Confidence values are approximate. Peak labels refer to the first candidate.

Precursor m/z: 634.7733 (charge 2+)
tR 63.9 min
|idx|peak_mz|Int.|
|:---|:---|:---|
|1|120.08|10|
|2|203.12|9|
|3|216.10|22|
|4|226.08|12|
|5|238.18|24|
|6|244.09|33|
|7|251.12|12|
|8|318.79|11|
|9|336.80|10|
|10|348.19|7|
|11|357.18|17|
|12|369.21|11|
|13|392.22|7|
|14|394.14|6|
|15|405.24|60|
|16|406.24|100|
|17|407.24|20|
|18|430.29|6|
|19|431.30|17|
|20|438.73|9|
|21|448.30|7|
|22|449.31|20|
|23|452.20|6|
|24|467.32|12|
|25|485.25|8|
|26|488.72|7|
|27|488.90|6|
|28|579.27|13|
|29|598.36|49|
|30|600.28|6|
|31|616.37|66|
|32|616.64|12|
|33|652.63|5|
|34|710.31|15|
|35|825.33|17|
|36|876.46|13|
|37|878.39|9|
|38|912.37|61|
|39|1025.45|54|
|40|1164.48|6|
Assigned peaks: y4 (579.27), y5 (710.31), y6 (825.33), y7 (912.37), y8 (1025.45), b2 (244.09), b3 (357.18), b2-18 (226.08), a2 (216.10)
Top candidate: NELSDMSRMW
Probability correct: 0.99
Elemental formula: C52H81N15O18S2
Precursor mass error: -0.4 ppm
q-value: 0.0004
Residues the ladder does not order: N1-E2, S7-W10
Likely also present: FMDPQKMPYL/2 at m/z 635.30, with y3 (392.22), b3 (394.14), y7 (876.46), b7 (878.39)

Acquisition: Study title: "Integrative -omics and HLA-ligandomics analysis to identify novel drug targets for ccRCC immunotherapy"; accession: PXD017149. The sample was sourced from Homo sapiens. HLA class I (W6/32) and class II (Tü39, L243) peptide complexes immunoaffinity purified from tissue; peptides analysed by reversed-phase nanoLC-MS/MS on LTQ Orbitrap, five technical replicates per sample; Proteome Discoverer search, unspecific cleavage, 5% FDR. Conditions of this sample: material: tumor tissue; clinical group: clear cell renal cell carcinoma; extract: HLA class I peptides (W6/32 immunoprecipitation). Was there a digestion step? No, the peptides were measured without protease treatment. Spectra were acquired by HCD fragmentation; the instrument was LTQ Orbitrap.